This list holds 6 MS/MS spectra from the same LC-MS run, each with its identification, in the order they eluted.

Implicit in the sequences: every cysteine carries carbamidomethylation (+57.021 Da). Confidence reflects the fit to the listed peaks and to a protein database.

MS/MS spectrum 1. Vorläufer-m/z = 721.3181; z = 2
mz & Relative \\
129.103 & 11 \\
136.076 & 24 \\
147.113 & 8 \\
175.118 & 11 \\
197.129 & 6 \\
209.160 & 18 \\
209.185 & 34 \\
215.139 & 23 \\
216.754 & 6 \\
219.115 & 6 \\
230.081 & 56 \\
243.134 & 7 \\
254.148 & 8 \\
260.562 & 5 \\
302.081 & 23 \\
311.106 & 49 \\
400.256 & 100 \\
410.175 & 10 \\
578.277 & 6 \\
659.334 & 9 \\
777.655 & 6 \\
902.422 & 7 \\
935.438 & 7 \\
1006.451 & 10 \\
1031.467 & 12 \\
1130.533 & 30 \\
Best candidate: YM[Oxidation]VENESGDPGVK with an M+1 precursor, secure
Peak annotations: y1-H2O = 129.103, immonium Y = 136.076, y1 = 147.113, internal PGV = 254.148, b2 = 311.106, y4 = 400.256, b3 = 410.175, y7 = 659.334, y9 = 902.422, y10 = 1031.467, y11 = 1130.533

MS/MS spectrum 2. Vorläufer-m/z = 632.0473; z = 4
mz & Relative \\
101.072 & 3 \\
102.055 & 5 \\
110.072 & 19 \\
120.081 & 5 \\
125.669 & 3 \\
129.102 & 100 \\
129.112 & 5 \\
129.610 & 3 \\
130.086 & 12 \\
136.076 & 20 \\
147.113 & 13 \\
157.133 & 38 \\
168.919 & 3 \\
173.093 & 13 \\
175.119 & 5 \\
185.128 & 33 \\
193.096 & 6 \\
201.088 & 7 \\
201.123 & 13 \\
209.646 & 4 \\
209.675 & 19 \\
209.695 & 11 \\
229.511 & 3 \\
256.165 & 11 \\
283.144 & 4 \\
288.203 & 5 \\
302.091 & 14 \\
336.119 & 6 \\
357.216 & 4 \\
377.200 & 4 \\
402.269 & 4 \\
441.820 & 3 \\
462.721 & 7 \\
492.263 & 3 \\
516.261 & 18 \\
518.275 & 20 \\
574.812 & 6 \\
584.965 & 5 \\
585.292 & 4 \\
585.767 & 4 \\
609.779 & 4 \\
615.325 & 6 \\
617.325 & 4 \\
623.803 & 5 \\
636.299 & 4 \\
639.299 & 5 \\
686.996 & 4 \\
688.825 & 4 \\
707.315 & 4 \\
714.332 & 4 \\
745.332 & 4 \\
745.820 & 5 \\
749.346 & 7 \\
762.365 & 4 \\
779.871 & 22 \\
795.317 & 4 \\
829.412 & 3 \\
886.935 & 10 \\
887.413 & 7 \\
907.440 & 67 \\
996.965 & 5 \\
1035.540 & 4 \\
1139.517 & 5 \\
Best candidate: ALAEM[Oxidation]GYDVTSVHGNLTESDRDK with an M+1 precursor, probable
Peak annotations: immonium E = 102.055, immonium H = 110.072, y1-H2O = 129.102, immonium R = 129.112, y1-NH3 = 130.086, immonium Y = 136.076, y1 = 147.113, a2 = 157.133, b2 = 185.128, b3 = 256.165, internal GYD = 336.119, y21++++ = 585.767, y11++ = 636.299, y6 = 749.346, y14++ = 779.871, y15++ = 829.412, y16++ = 886.935, y18++ = 996.965

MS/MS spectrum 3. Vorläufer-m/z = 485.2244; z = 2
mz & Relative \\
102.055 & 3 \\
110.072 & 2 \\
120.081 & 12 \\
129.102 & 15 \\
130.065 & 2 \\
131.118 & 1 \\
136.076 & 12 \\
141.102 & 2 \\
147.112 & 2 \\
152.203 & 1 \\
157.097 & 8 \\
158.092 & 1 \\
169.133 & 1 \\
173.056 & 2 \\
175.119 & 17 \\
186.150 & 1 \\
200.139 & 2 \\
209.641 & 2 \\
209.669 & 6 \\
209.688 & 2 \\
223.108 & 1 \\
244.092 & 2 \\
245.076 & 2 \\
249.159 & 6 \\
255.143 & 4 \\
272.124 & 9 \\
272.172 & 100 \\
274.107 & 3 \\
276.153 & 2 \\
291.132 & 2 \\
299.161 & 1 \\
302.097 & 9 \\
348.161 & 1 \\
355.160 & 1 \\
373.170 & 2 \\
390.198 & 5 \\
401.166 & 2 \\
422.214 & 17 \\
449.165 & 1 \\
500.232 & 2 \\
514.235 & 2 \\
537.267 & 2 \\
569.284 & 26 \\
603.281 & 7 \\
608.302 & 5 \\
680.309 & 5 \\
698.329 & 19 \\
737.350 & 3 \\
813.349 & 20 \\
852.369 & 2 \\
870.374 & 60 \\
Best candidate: VGDEFGW[Trp->Kynurenin]R, probable
Peak annotations: immonium E = 102.055, immonium F = 120.081, a2 = 129.102, b2 = 157.097, y1-NH3 = 158.092, internal GD = 173.056, y1 = 175.119, internal DE = 245.076, b3 = 272.124, internal GDE = 302.097, a4 = 373.170, b4 = 401.166, y3 = 422.214, internal GDEF = 449.165, y4 = 569.284, y5-H2O = 680.309, y5 = 698.329, y6 = 813.349, y7-H2O = 852.369, y7 = 870.374

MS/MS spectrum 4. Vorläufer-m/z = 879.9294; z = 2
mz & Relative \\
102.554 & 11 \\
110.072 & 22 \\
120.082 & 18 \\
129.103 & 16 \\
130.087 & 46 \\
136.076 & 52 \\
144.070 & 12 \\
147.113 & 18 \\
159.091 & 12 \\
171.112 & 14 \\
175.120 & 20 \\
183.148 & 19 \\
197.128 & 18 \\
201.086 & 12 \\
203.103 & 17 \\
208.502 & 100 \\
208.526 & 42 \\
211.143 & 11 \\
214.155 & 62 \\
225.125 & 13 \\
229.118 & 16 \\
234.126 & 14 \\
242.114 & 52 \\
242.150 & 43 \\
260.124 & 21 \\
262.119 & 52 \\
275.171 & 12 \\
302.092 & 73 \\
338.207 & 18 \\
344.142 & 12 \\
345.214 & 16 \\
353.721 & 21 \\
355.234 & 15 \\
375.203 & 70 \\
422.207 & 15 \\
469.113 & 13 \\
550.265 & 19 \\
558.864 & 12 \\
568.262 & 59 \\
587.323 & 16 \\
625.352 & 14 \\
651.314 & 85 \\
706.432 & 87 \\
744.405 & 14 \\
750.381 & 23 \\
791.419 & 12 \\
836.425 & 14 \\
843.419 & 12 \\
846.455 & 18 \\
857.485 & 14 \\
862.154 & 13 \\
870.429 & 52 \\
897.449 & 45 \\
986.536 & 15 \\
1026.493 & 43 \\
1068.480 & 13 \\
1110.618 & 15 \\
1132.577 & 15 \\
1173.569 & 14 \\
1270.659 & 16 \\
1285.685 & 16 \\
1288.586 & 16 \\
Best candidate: QLLDDFEFVTQM[Oxidation]QK with an M+1 precursor, secure
Peak annotations: immonium F = 120.082, y1-H2O = 129.103, y1-NH3 = 130.087, y1 = 147.113, a2 = 214.155, b2-NH3 = 225.125, b2 = 242.150, y2 = 275.171, b3-NH3 = 338.207, b3 = 355.234, y3 = 422.207, y4 = 550.265, b5-NH3 = 568.262, y5 = 651.314, y6 = 750.381, y7 = 897.449, y8 = 1026.493, y9 = 1173.569, y10 = 1288.586

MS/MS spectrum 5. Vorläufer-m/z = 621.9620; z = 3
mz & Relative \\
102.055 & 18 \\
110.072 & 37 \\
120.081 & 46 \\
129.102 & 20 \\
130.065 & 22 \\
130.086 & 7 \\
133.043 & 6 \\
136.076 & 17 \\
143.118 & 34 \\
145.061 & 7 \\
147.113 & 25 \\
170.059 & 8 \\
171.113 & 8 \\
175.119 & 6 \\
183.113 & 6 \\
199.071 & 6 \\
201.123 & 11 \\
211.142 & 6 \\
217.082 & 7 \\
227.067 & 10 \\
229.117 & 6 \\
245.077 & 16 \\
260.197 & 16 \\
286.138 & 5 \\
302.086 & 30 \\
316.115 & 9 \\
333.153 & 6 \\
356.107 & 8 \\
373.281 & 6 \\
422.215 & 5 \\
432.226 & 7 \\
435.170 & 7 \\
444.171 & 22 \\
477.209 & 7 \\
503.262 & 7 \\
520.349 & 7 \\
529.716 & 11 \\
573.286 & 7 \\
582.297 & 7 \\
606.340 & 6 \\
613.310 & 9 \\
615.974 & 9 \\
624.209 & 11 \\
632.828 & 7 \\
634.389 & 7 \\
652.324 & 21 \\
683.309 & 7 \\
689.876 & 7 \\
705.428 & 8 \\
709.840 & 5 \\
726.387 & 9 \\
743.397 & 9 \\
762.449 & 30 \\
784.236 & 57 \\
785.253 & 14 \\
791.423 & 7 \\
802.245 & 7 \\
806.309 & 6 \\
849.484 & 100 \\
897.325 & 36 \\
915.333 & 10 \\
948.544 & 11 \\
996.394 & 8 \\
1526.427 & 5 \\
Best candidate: EDEMHCLVSGANFLLK with an M+1 precursor, secure
Peak annotations: a1 = 102.055, immonium H = 110.072, immonium F = 120.081, y1-H2O = 129.102, y1-NH3 = 130.086, immonium C(cam) = 133.043, internal SG = 145.061, y1 = 147.113, a2 = 217.082, b2-H2O = 227.067, b2 = 245.077, y2 = 260.197, internal ANF = 333.153, b3-H2O = 356.107, y3 = 373.281, y4 = 520.349, b5-H2O = 624.209, y5 = 634.389, y6 = 705.428, y7 = 762.449, b6-H2O = 784.236, b6 = 802.245, y8 = 849.484, b7-H2O = 897.325, b7 = 915.333, y9 = 948.544, b8-H2O = 996.394

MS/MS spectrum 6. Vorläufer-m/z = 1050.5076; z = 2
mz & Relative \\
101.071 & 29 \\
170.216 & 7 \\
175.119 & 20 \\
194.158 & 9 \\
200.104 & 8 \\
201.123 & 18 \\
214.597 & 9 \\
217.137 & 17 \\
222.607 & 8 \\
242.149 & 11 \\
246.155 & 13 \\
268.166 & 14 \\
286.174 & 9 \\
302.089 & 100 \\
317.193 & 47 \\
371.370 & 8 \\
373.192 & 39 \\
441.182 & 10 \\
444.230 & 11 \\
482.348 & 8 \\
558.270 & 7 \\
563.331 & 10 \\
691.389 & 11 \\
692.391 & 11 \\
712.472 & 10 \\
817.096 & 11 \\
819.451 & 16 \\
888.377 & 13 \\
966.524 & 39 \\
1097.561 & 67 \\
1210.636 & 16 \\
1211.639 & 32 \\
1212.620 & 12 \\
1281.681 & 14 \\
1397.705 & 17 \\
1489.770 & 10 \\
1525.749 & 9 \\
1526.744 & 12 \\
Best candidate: MLQAEEDAIMFQQFVAAR with an M+2 precursor, secure
Peak annotations: immonium Q = 101.071, y1 = 175.119, internal QA = 200.104, a2 = 217.137, internal LQ = 242.149, y2 = 246.155, y3 = 317.193, b3 = 373.192, b4 = 444.230, y5 = 563.331, y6 = 691.389, y6 iso1 = 692.391, y7 = 819.451, b8 = 888.377, y8 = 966.524, y9 = 1097.561, y10 = 1210.636, y10 iso1 = 1211.639, y11 = 1281.681, y13 = 1525.749, y13 iso1 = 1526.744

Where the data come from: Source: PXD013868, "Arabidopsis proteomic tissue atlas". Sample organism: Arabidopsis thaliana. Sample conditions: strain: Columbia-0; genotype: wild type. Proteins were subjected to digestion with trypsin. How were the spectra acquired? On Q Exactive HF, using HCD.